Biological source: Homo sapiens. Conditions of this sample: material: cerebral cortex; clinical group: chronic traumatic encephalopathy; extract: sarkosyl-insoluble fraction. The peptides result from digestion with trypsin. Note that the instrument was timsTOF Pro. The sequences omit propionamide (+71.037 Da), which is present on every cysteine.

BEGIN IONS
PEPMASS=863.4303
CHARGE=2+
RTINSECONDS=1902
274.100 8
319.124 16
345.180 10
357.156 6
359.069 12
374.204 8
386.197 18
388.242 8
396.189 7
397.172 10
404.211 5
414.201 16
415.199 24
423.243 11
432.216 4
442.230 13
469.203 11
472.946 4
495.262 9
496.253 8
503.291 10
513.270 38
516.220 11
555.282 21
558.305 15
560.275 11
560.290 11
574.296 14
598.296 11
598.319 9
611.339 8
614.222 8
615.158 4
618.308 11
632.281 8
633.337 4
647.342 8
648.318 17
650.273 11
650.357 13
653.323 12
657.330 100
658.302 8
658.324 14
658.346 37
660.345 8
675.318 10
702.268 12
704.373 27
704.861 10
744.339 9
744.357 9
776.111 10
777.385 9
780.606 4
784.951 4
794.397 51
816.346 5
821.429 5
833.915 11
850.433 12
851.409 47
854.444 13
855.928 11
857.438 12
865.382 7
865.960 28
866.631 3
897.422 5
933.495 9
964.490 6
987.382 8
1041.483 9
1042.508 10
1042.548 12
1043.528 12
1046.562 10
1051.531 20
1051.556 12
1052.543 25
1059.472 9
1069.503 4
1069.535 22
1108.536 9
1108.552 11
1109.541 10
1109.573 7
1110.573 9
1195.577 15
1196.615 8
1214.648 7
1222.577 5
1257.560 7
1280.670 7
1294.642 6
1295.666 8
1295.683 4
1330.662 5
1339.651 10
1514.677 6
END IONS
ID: SSGSIVSGSLGHPGDAAAR
Confidence: very high, 99%
Modifications: none | Formula: C70H116N24O27 | Monoisotopic mass: 1724.8442 Da | Intensity explained: 38% | Measured neutral mass: 1724.846 Da | Stretches of unproven order: S1-S4, G14-R19
Assigned peaks: y6 560.275, y7 +P 657.330, y8 +H 794.397, y9 +G 851.409, y10 +L 964.490, y11 +S 1051.531, y12 +G 1108.552, y13 +S 1195.577, y13²⁺ 598.296, y14 +V 1294.642, y15²⁺ +I 704.373, b4 319.124, b5 +I 432.216, b7 +VS 618.308, b8 +G 675.318, b12 1069.535, b5-H2O 414.201, b6-H2O 513.270, b9-H2O 744.357, b10-H2O 857.438, a5 404.211, y11 isotope 1052.543